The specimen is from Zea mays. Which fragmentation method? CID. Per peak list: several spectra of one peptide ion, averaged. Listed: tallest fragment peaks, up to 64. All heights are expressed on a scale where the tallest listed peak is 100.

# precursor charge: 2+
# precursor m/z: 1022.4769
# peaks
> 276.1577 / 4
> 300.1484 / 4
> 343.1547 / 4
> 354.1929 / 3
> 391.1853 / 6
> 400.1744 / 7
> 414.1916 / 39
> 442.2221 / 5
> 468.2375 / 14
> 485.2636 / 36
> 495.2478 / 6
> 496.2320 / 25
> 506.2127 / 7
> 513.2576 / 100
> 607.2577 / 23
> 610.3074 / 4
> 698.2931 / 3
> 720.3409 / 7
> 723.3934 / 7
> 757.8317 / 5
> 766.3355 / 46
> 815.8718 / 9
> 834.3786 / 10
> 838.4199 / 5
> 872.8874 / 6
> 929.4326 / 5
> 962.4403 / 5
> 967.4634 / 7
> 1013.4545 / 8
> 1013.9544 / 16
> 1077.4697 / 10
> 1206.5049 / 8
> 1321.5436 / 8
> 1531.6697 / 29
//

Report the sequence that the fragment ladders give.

Precursor record: m/z 1022.4769 | charge 2+ | neutral mass 2042.939 Da.

The y ions, taken from the C-terminus, build up from water plus a proton (19.018):
y2 276.1577: +257.1399 = possibly E + K, or R + T (order not shown)
y3 391.1853: +115.0276 = D
y4 506.2127: +115.0274 = D
y5 607.2577: +101.0450 = T
y6 720.3409: +113.0832 = L/I
y7 834.3786: +114.0377 = N
y8 962.4403: +128.0617 = Q
y9 1077.4697: +115.0294 = perhaps D
y10 1206.5049: +129.0352 = E
y11 1321.5436: +115.0387 = D
y13 1531.6697: +210.1261 = possibly L/I + P (order not shown)
Gap from the last y ion to MH+: 512.28 = an unread stretch

Start at 1.007 (a proton) and follow the b series from the N-terminus:
b ion 300.1484: +299.1411 = an unread stretch
b ion 414.1916: +114.0432 = N
b ion 513.2576: +99.0660 = V
b ion 610.3074: +97.0498 = P
b ion 723.3934: +113.0860 = L/I
b ion 838.4199: +115.0265 = D
b ion 967.4634: +129.0435 = E

Result: [299.1411 Da]NVPLDE[115.0294 Da]QNLTDD[257.1399 Da], incomplete where a mass is shown. Mass does not tell L from I, so L stands for either.

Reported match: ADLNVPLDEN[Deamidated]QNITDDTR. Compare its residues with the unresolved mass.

299.1411 = ADL (calculated 299.148)
115.0294 = N[Deamidated] (calculated 115.027)
257.1399 = TR (calculated 257.149)
The peptide's calculated mass is 2042.939 Da.

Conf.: 95%
Ion assignments:
  276.1577 y2
  300.1484 b3
  343.1547 internal-DLN
  391.1853 y3
  414.1916 b4
  442.2221 internal-DLNV
  485.2636 a5
  495.2478 b5-H2O
  496.2320 b5-NH3
  506.2127 y4
  513.2576 b5
  607.2577 y5
  610.3074 b6
  698.2931 internal-PLDEN[Deamidated]Q
  720.3409 y6
  723.3934 b7
  757.8317 y13-NH3^2
  766.3355 y13^2
  815.8718 y14^2
  834.3786 y7
  838.4199 b8
  872.8874 y15^2
  929.4326 y16^2
  962.4403 y8
  967.4634 b9
  1013.4545 precursor-H2O^2
  1013.9544 precursor-NH3^2
  1077.4697 y9
  1206.5049 y10
  1321.5436 y11
  1531.6697 y13